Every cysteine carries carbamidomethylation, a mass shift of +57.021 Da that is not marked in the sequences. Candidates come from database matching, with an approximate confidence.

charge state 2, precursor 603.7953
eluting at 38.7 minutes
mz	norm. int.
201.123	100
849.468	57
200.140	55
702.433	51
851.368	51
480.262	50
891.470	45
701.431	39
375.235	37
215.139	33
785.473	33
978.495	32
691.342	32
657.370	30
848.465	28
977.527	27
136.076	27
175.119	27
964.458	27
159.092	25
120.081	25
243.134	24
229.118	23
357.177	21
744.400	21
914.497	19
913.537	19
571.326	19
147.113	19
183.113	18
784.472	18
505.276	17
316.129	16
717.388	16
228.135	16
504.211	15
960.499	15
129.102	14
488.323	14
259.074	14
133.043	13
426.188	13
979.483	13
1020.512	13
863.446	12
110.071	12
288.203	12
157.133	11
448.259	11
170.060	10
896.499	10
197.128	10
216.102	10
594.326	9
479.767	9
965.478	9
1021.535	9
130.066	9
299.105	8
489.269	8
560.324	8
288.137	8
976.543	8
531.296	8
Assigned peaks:
imm F 120.081
imm W 159.092
y1 175.119
a2 288.137
y2 288.203
b2 316.129
y3 375.235
y6 657.370
y7 744.400
y8 891.470
y9 1020.512
Peptide: WEFSPGQSLR
How sure: very likely, 90%
Lower-ranked matches: none
Chemical formula: C55H79N15O16
Monoisotopic mass: 1205.5829 Da
Likely co-fragmented peptide: DLQM(ox)VNISLR (2+), giving b2 229.118, b3 357.177, y4 488.323, b4 504.211, y6 701.431, y7 848.465

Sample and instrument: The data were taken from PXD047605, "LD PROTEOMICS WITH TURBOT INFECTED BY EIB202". The sample was obtained from Scophthalmus maximus. Conditions of this sample: material: liver lipid droplets; time: 48 hours post-injection; treatment: PBS injection (control). Proteins were digested with trypsin. Spectra were acquired by HCD fragmentation; the instrument was Q Exactive HF.